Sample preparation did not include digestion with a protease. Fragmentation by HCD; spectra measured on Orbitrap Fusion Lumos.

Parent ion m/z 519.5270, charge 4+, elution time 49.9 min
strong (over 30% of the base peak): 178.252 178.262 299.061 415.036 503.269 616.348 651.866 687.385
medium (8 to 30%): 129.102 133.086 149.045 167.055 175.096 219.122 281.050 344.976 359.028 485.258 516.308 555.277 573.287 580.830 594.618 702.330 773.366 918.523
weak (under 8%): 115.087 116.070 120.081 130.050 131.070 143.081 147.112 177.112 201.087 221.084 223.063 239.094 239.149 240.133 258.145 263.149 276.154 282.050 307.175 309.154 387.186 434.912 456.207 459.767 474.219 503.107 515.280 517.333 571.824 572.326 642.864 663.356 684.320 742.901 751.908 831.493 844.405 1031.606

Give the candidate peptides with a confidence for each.
[Acetyl]-SEKSVEAAAELSAKDLKEK - confident, 99%

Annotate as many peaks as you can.
* 129.102 = y1-H2O
* 130.050 = b1
* 147.112 = y1
* 258.145 = y2-H2O
* 276.154 = y2
* 387.186 = b3
* 434.912 = y12³⁺
* 456.207 = b4-H2O
* 459.767 = y8²⁺
* 474.219 = b4
* 516.308 = y9²⁺
* 517.333 = y4
* 555.277 = b5-H2O
* 571.824 = y10-H2O²⁺
* 572.326 = y10-H2O²⁺ M+1
* 573.287 = b5
* 580.830 = y10²⁺
* 616.348 = y11²⁺
* 642.864 = y12-H2O²⁺
* 651.866 = y12²⁺
* 684.320 = b6-H2O
* 687.385 = y13²⁺
* 702.330 = b6
* 742.901 = y14-H2O²⁺
* 751.908 = y14²⁺
* 773.366 = b7
* 831.493 = y7
* 844.405 = b8
* 918.523 = y8
* 1031.606 = y9

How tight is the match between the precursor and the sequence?
Calc. m/z 519.5271, error -0.2 ppm.